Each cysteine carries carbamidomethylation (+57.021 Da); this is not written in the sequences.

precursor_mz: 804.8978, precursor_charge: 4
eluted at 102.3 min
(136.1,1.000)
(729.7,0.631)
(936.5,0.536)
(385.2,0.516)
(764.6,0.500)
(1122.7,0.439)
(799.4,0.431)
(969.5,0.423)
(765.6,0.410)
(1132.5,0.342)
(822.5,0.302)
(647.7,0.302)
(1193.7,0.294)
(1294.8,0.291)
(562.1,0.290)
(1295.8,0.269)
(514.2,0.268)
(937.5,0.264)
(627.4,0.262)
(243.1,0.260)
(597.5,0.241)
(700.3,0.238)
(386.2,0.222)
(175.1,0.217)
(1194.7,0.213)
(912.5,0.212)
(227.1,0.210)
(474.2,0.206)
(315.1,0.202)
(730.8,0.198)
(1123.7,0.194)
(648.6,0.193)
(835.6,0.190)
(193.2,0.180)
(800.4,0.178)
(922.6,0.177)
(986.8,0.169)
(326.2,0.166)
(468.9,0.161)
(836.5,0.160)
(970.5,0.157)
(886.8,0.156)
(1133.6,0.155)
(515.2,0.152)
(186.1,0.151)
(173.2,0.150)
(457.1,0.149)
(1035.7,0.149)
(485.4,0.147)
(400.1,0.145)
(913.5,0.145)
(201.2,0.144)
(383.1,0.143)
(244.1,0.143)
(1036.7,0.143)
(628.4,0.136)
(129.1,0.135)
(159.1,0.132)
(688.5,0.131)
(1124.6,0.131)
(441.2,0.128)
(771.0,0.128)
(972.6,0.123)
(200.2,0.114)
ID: DKDDPEVIGYLEAENAYTASVTAHLEPLR
How sure: confident
Other candidates: none found
Chemical formula: C141H218N36O50; Precursor mass error: -0.0 ppm; Intensity explained: 65%; Backbone bonds with an ion: 20 of 28; Taxon: Mycolicibacterium smegmatis; Observed mass: 3215.562 Da; Residues whose order the peaks leave open: D1-D4, P5-E6, E12-A13, E14-A16, P27-L28
What each peak is:
175.1,y(1) +R
385.2,y(3) +PL
193.2,y(3)^2+
514.2,y(4) +E
627.4,y(5) +L
764.6,y(6) +H
835.6,y(7) +A
936.5,y(8) +T
468.9,y(8)^2+
1035.7,y(9) +V
1122.7,y(10) +S
1193.7,y(11) +A
597.5,y(11)^2+
1294.8,y(12) +T
729.7,y(13)^2+ +Y
886.8,y(16)^2+ +ENA
986.8,y(18)^2+ +EA
474.2,b(4)
700.3,b(6) +PE
799.4,b(7) +V
400.1,b(7)^2+
912.5,b(8) +I
969.5,b(9) +G
485.4,b(9)^2+
1132.5,b(10) +Y
227.1,b(2)-17
136.1,imm. Y
628.4,y(5) M+1
800.4,b(7) M+1
913.5,b(8) M+1
937.5,y(8) M+1
970.5,b(9) M+1
1123.7,y(10) M+1
1133.6,b(10) M+1
1194.7,y(11) M+1

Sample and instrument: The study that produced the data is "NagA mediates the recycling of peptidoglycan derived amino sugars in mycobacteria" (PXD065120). The sample under study is from Mycolicibacterium smegmatis. Experimental condition: material: whole cells; medium: Middlebrook 7H9; time: mid-exponential phase (OD600 0.8); genotype: nagA deletion mutant. The digesting enzyme was trypsin. Acquired on Orbitrap Fusion. The fragment scans are low resolution (about ±0.5 m/z).